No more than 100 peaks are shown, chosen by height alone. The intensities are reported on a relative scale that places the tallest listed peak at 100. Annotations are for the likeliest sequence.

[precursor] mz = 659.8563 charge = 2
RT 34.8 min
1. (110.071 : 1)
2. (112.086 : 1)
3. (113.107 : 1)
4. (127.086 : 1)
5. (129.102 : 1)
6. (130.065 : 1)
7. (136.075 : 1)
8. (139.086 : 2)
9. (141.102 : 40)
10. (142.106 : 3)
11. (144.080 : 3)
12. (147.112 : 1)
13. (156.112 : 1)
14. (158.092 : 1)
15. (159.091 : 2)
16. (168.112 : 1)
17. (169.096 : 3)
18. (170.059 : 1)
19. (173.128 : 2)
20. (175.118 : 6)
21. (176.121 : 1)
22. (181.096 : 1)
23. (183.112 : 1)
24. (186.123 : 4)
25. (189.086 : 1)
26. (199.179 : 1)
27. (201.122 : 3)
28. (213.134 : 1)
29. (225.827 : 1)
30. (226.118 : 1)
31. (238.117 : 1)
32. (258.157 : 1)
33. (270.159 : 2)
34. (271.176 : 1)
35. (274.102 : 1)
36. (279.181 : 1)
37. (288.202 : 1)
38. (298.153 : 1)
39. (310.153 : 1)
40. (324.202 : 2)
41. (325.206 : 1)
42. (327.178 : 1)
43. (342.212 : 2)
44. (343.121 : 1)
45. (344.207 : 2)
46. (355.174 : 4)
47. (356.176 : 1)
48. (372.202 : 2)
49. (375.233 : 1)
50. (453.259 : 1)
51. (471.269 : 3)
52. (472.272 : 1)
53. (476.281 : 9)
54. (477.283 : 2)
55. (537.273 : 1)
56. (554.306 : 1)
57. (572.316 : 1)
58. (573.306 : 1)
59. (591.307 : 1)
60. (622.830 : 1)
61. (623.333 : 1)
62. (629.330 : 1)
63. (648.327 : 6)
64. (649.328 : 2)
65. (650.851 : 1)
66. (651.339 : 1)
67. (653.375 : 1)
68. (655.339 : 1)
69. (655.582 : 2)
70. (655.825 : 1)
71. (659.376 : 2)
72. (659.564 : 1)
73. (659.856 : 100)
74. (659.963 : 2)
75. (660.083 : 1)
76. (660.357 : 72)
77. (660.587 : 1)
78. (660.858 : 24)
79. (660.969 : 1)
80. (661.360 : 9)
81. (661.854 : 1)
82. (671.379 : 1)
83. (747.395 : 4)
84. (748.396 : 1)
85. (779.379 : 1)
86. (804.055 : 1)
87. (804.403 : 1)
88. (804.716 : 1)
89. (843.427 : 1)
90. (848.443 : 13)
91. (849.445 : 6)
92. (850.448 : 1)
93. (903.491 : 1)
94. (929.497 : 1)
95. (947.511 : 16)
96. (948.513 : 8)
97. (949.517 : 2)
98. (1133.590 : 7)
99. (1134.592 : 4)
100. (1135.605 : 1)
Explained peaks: imm. R-17 112.086 | y(1)-17 158.092 | imm. W 159.091 | VT-28 internal 173.128 | y(1) 175.118 | y(1) iso1 176.121 | VT-18 internal 183.112 | b(1) 186.123 | TS internal 189.086 | VT internal 201.122 | y(2)-17 271.176 | GDT internal 274.102 | y(2) 288.202 | a(2) 344.207 | b(2)-17 355.174 | b(2)-17 iso1 356.176 | b(2) 372.202 | y(3) 375.233 | b(3)-18 453.259 | b(3) 471.269 | b(3) iso1 472.272 | y(4) 476.281 | y(4) iso1 477.283 | b(4)-18 554.306 | b(4) 572.316 | y(5) 591.307 | y(6) 648.327 | y(6) iso1 649.328 | p-18(2+) 650.851 | p-17(2+) 651.339 | b(5)-18 653.375 | p(2+) 659.856 | p(2+) iso1 660.357 | p(2+) iso2 660.858 | p(2+) iso3 661.360 | b(5) 671.379 | y(7) 747.395 | y(7) iso1 748.396 | b(7) 843.427 | y(8) 848.443 | y(8) iso1 849.445 | y(8) iso2 850.448 | y(9)-18 929.497 | y(9) 947.511 | y(9) iso1 948.513 | y(9) iso2 949.517 | y(10) 1133.590 | y(10) iso1 1134.592 | y(10) iso2 1135.605
Plausible peptides: {"(cam)-KWVTVGDTSLR": 0.60, "K(cam)WVTVGDTSLR": 0.30}
Measured neutral mass: 1317.698 Da

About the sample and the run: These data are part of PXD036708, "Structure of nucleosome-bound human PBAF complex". Sample: Homo sapiens. Sample conditions: strain: Expi293F; material: purified recombinant PBAF complex bound to acetylated nucleosome; treatment: DSS cross-linking with ADP-BeF3. The proteins underwent trypsin digestion. Peptides were fragmented with HCD and the spectra were recorded on Q Exactive.